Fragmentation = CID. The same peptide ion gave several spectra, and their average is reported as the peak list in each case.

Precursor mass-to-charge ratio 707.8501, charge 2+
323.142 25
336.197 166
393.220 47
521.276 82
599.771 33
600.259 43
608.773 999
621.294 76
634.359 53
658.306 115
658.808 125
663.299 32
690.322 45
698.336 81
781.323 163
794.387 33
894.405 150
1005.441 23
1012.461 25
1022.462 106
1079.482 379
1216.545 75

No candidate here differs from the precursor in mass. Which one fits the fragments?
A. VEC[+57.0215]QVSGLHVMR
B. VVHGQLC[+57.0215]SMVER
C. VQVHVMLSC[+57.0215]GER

VVHGQLC[+57.0215]SMVER, labeled B. Matched b and y ions per candidate: 1 for A, 14 for B and 1 for C.

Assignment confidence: high, 99%
Fragment annotation:
  621.294 y5
  781.323 y6
  894.405 y7
  1022.462 y8
  1079.482 y9
  1216.545 y10
  608.773 y10^2
  658.306 y11^2
  336.197 b3
  393.220 b4
  521.276 b5
  634.359 b6
  794.387 b7
  1012.461 b9
  1005.441 y8-NH3
  599.771 y10-H2O^2
  600.259 y10-NH3^2
  323.142 HGQ internal
  658.808 y11^2 M+1